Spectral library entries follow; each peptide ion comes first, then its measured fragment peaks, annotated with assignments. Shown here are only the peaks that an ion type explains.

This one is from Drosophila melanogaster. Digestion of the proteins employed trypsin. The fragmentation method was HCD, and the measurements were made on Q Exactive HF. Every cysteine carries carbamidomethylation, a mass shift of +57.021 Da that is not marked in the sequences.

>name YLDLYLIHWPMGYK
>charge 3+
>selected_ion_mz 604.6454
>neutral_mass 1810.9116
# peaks
129.102  6 y(1)-H2O
130.086  7 y(1)-NH3
136.076  100 Imm-Y
147.112  5 y(1)
159.092  2 Imm-W
201.123  13 internal LD-CO
229.119  11 internal LD
249.160  39 a(2)
251.150  2 internal IH
277.155  10 b(2)
296.150  2 internal HW-CO
310.174  1 y(2)
324.144  2 internal HW
342.202  4 internal LDL
364.233  2 internal LIH
367.196  6 y(3)
390.239  2 internal LYL
392.181  21 b(3)
437.230  2 internal IHW
449.187  2 internal PMGY
459.718  2 y(7)²⁺
498.238  1 y(4)
505.265  10 b(4)
516.263  2 y(8)²⁺
595.290  28 y(5)
654.326  2 y(10)²⁺
654.832  2 y(10)²⁺ 13C
768.384  2 y(12)²⁺
781.371  16 y(6)
918.428  16 y(7)
1031.509  9 y(8)
1144.587  5 y(9)
Estimated probability: 0.99

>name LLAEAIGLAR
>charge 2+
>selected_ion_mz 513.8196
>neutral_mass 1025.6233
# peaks
84.045  7 Imm-E-H2O
86.097  100 Imm-L/I
102.056  6 Imm-E
143.118  12 internal IG-CO
157.134  7 internal LA-CO
171.113  3 internal IG
173.092  10 internal AE-CO
175.118  13 y(1)
185.129  7 internal LA
199.181  40 a(2)
201.087  7 internal AE
227.176  19 b(2)
246.158  3 y(2)
272.125  3 internal AEA
314.170  2 internal LAE
416.262  10 y(4)
529.344  7 y(5)
600.383  19 y(6)
729.421  13 y(7)
800.463  40 y(8)
913.550  2 y(9)
Estimated probability: 0.99

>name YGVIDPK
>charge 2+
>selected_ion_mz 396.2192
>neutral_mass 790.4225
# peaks
70.066  45 Imm-P
72.081  35 Imm-V
84.081  14 Imm-K-NH3
86.097  46 Imm-L/I
101.108  3 Imm-K
129.102  28 y(1)-H2O
130.086  7 y(1)-NH3
136.076  100 Imm-Y
147.113  20 y(1)
157.097  4 internal GV
193.097  5 a(2)
221.092  21 b(2)
226.155  13 y(2)-H2O
244.165  93 y(2)
320.161  9 b(3)
571.348  2 y(5)
Estimated probability: 0.95